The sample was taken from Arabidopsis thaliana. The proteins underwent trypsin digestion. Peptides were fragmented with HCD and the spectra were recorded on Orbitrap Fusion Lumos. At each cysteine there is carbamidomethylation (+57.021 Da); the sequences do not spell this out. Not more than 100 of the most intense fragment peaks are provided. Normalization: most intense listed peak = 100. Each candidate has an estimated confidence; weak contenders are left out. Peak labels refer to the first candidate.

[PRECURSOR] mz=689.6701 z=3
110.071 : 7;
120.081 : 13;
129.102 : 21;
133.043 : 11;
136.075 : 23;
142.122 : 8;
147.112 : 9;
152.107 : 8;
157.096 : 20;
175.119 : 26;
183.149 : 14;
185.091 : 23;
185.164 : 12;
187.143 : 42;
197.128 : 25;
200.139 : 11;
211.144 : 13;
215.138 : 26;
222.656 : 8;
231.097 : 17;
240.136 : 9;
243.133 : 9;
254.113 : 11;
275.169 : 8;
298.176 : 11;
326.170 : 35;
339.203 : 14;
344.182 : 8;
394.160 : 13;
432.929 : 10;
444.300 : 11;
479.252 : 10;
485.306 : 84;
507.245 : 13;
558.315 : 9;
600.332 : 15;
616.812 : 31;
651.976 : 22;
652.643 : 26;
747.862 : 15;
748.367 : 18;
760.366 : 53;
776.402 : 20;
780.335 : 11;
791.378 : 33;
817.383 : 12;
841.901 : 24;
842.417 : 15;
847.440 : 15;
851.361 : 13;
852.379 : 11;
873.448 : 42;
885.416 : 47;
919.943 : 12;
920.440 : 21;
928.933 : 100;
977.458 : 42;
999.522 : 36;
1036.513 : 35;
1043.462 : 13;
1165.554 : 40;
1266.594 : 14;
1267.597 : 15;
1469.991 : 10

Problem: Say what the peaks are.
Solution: Imm-F at 120.081 | y(1) at 175.119 | a(2) at 183.149 | b(2) at 211.144 | y(3)++ at 222.656 | b(3) at 298.176 | int LET-H2O at 326.170 | int LET at 344.182 | y(3) at 444.300 | y(10)++ at 616.812 | y(17)+++ at 651.976 | y(12)++ at 747.862 | y(12)++ iso1 at 748.367 | y(13)++ at 791.378 | y(14)++ at 841.901 | y(15)++ at 885.416 | y(16)++ at 928.933 | y(17)++ at 977.458

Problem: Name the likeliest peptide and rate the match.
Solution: IPSSTSFDNLETESDRLR 0.99